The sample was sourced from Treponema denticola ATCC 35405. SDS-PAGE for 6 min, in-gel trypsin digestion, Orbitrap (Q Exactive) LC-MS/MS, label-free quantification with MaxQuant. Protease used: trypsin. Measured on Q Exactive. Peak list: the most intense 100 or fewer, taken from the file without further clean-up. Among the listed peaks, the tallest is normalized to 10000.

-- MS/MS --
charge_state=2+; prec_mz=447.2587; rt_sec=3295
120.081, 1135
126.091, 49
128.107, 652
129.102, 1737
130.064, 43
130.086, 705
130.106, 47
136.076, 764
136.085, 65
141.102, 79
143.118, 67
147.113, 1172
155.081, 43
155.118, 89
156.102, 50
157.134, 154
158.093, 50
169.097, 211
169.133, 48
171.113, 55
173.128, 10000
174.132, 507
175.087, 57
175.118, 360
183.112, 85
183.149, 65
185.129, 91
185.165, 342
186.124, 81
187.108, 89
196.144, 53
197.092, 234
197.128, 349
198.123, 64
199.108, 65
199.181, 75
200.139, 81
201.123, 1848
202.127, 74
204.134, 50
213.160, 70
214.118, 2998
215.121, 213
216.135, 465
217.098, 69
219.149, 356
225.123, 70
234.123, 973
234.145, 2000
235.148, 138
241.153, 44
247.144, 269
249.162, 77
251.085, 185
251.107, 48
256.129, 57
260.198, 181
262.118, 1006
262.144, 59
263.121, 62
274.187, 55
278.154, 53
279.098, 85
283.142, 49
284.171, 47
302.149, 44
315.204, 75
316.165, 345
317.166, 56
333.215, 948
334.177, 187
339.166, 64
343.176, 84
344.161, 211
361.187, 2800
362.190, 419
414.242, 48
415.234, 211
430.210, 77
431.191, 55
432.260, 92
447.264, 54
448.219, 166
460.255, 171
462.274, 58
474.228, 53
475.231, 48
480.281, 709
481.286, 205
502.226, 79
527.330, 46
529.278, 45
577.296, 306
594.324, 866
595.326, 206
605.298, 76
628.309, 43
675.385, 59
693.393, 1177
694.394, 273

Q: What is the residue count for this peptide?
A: Peptide length = 8 residues.

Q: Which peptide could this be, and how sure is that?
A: SLVNFVSK
Estimated probability: 99%
Lower-ranked matches: nothing close

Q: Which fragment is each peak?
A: Imm-F at 120.081 | y1-H2O+ at 129.102 | y1-NH3+ at 130.086 | y1-H2O+ isotope at 130.106 | y1+ at 147.113 | internal VS-H2O at 169.097 | a2+ at 173.128 | a2+ isotope at 174.132 | b2-H2O+ at 183.112 | internal LV-CO at 185.165 | internal VN-CO at 186.124 | internal VS at 187.108 | b2+ at 201.123 | b2+ isotope at 202.127 | internal LV at 213.160 | internal VN at 214.118 | internal VN isotope at 215.121 | y2-H2O+ at 216.135 | internal FV-CO at 219.149 | internal NF-CO at 234.123 | y2+ at 234.145 | y2+ isotope at 235.148 | internal FV at 247.144 | internal NF at 262.118 | internal NF isotope at 263.121 | y3-H2O+ at 315.204 | internal FVS-H2O at 316.165 | internal FVS-H2O isotope at 317.166 | y3+ at 333.215 | internal FVS at 334.177 | internal VNF at 361.187 | internal VNF isotope at 362.190 | internal NFVS at 448.219 | internal VNFV at 460.255 | y4-H2O+ at 462.274 | y4+ at 480.281 | y4+ isotope at 481.286 | y5-NH3+ at 577.296 | y5+ at 594.324 | y5+ isotope at 595.326 | y6-H2O+ at 675.385 | y6+ at 693.393 | y6+ isotope at 694.394

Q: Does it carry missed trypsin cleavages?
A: It has none.

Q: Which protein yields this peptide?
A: Thioredoxin (trx, Q73R53), residues 98 to 105.

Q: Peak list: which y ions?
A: y1, y2, y3, y4, y5 and y6.

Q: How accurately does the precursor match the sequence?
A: Referenced to the computed m/z of 447.2582, the error is +1.2 ppm.